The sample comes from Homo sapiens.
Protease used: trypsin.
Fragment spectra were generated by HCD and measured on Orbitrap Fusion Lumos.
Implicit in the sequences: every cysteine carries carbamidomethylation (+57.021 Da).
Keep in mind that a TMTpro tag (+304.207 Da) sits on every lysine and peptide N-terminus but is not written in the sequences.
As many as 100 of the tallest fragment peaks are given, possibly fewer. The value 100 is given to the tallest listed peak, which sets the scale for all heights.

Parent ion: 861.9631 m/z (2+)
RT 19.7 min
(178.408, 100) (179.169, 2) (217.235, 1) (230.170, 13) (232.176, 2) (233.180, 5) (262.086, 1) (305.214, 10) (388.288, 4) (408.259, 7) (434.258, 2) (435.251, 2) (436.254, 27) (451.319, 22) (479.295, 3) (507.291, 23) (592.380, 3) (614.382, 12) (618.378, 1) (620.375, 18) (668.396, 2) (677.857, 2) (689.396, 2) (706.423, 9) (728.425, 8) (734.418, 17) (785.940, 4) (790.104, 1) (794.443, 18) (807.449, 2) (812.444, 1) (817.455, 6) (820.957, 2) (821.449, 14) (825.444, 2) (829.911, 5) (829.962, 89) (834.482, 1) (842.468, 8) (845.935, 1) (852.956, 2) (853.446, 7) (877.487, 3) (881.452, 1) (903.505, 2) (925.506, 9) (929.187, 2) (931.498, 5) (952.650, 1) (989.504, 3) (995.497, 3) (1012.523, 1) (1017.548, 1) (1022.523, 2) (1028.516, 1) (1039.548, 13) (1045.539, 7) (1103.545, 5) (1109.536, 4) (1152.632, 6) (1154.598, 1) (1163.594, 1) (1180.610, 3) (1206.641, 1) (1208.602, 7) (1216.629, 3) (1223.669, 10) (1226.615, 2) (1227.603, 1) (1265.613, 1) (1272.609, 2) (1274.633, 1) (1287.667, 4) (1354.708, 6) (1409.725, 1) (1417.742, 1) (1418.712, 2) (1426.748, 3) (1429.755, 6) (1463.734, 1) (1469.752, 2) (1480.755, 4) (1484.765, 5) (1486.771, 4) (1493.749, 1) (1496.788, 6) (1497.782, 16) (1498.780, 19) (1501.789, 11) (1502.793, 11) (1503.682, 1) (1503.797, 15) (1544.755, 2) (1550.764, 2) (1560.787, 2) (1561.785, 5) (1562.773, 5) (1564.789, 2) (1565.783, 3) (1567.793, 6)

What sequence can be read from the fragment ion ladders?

In neutral form, the 2+ precursor at m/z 861.9631 has a mass of 1721.912 Da.

The y ladder begins at 19.018 (water plus a proton) and is read from the C-terminus:
y1 451.319: +432.301 = K(+304.21)
y2 614.382: +163.063 = Y
y3 728.425: +114.043 = N
y4 842.468: +114.043 = N
y5 989.504: +147.036 = M(+15.99)
y6 1103.545: +114.041 = N
y7 1216.629: +113.084 = L/I
y8 1287.667: +71.038 = A
Subtract the last y ion from the whole peptide (MH+): 435.25 = M with the terminal +304.21

In the b series, reading runs from the N-terminus and begins at a proton (1.007):
b1 436.254: +435.247 = M with the terminal +304.21
b2 507.291: +71.037 = A
b3 620.375: +113.084 = L/I
b4 734.418: +114.043 = N
b5 881.452: +147.034 = M(+15.99)
b6 995.497: +114.045 = N
b7 1109.536: +114.039 = N
b8 1272.609: +163.073 = Y
Last b ion to MH+ minus water: 432.30 = K(+304.21)

The assignment is MALNM(ox)NNYK, and calculation gives its mass as 1721.909 Da. The mass differences alone cannot distinguish L from I.

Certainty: very high, 99%
Peak identities: 451.319: y(1) | 614.382: y(2) | 728.425: y(3) | 842.468: y(4) | 989.504: y(5) | 1103.545: y(6) | 1216.629: y(7) | 1287.667: y(8) | 436.254: b(1) | 507.291: b(2) | 620.375: b(3) | 734.418: b(4) | 881.452: b(5) | 995.497: b(6) | 1109.536: b(7) | 1272.609: b(8) | 825.444: y(4)-NH3 | 925.506: y(5)-CH4SO | 1039.548: y(6)-CH4SO | 1152.632: y(7)-CH4SO | 1223.669: y(8)-CH4SO | 817.455: b(5)-CH4SO | 931.498: b(6)-CH4SO | 1045.539: b(7)-CH4SO | 1208.602: b(8)-CH4SO | 408.259: a(1) | 479.295: a(2) | 592.380: a(3) | 706.423: a(4) | 829.962: precursor-CH4SO(2+) | 852.956: precursor-H2O(2+) | 853.446: precursor-NH3(2+) | 305.214: intact tag